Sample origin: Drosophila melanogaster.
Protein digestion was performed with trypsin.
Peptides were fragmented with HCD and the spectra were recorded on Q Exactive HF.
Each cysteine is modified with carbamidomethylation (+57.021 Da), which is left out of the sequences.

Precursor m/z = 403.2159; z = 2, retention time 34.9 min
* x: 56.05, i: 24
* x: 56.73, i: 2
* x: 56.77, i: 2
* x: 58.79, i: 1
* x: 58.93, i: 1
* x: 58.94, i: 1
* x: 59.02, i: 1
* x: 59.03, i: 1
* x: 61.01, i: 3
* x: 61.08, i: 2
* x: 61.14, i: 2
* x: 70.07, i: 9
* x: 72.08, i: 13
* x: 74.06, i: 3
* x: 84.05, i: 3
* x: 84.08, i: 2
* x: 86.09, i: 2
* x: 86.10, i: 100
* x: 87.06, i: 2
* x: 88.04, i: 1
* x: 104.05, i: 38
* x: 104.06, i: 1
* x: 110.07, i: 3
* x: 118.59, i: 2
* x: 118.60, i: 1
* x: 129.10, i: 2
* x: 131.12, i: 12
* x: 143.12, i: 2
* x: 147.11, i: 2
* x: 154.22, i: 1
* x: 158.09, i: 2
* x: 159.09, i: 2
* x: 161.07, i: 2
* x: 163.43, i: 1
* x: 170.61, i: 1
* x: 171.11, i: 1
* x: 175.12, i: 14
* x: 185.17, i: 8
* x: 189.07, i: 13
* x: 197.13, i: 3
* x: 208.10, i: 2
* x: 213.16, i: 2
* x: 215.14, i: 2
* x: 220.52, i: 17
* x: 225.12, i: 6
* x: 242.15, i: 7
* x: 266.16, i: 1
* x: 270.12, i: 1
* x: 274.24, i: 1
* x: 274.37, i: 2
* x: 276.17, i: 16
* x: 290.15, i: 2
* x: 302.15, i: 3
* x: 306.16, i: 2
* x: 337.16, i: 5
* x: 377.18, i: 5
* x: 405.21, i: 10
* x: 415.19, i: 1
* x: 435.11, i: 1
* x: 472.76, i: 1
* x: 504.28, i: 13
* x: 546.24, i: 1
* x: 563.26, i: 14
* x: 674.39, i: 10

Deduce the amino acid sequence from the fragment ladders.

Precursor (2+) at m/z 403.2159: neutral mass 804.417 Da.

Reading the y ions from the C-terminus, with water plus a proton (19.018) as the start:
y1 175.12: +156.10 = R
y2 276.17: +101.05 = T
y3 405.21: +129.04 = E
y4 504.28: +99.07 = V
y6 674.39: +170.11 = a gap consistent with A + V, or G + L/I
From the last y ion to the whole peptide (MH+): 131.03 = M

Take a proton (1.007) as the start and read the b series from the N-terminus:
b2 189.07: +188.06 = a gap consistent with G + M, or S + T
b3 302.15: +113.08 = L/I

b 189.07 plus y 674.39 differs from the neutral mass plus two protons by 57.03 = G

Peptide matched to the spectrum: MGLVETR, computed mass 804.416 Da. The mass differences alone cannot distinguish L from I.

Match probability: 99%
Assignments:
mz,ion
86.10,L/I immonium
104.05,M immonium
276.17,y(2)
175.12,y(1)
189.07,b(2)
504.28,y(4)
72.08,V immonium
405.21,y(3)
674.39,y(6)
185.17,internal-LV-28
302.15,b(3)
84.05,E-18 immonium
74.06,T immonium
161.07,a(2)
158.09,y(1)-17
143.12,internal-GL-28
213.16,internal-LV
171.11,internal-GL